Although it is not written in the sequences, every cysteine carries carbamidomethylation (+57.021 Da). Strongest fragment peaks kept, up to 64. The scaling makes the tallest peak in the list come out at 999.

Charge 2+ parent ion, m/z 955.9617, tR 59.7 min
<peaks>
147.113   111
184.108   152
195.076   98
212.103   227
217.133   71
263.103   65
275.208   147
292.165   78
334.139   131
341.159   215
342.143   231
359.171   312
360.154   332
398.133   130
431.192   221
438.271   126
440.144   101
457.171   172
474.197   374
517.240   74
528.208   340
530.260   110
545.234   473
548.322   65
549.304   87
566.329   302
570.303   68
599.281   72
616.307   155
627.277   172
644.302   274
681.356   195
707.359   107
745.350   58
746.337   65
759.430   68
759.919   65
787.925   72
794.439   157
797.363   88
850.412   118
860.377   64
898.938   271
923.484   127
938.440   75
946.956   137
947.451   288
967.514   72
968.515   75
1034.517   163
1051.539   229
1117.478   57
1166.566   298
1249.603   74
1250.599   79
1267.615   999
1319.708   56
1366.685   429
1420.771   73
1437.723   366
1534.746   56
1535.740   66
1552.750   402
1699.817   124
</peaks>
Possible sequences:
* NPFDAVTDQELDQYKK, probability 99%
Modified residues: none
Calculated mass: 1909.9058 Da
Precursor error: +1.6 ppm
Explained intensity: 89%
Bonds covered: 15 of 15
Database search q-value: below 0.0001
Stretches of unproven order: none
What each peak is: y1 (147.11), a2 (184.11), b2-NH3 (195.08), b2 (212.10), internal-FD (263.10), y2 (275.21), internal-YK (292.17), internal-FDA (334.14), b3-H2O (341.16), b3-NH3 (342.14), b3 (359.17), internal-PFD (360.15), internal-PFDA (431.19), y3 (438.27), b4-NH3 (457.17), b4 (474.20), a5 (517.24), b5-NH3 (528.21), internal-PFDAV (530.26), b5 (545.23), y4-H2O (548.32), y4-NH3 (549.30), y4 (566.33), a6 (616.31), b6-NH3 (627.28), b6 (644.30), y5 (681.36), b7 (745.35), y6 (794.44), y14(2+) (850.41), b8 (860.38), y15(2+) (898.94), y7 (923.48), prec-H2O(2+) (946.96), prec-NH3(2+) (947.45), y8-NH3 (1034.52), y8 (1051.54), b10 (1117.48), y9 (1166.57), y10-H2O (1249.60), y10-NH3 (1250.60), y10 (1267.62), y11 (1366.69), y12 (1437.72), y13-H2O (1534.75), y13-H2O M+1 (1535.74), y13 (1552.75), y14 (1699.82)

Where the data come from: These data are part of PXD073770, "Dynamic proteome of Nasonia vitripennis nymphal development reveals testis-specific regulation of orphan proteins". The biological source of the sample is Nasonia vitripennis. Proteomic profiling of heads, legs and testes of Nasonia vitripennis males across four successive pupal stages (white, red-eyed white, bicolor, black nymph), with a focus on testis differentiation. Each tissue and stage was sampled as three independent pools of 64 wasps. The digesting enzyme was trypsin. These spectra were measured on Q Exactive HF.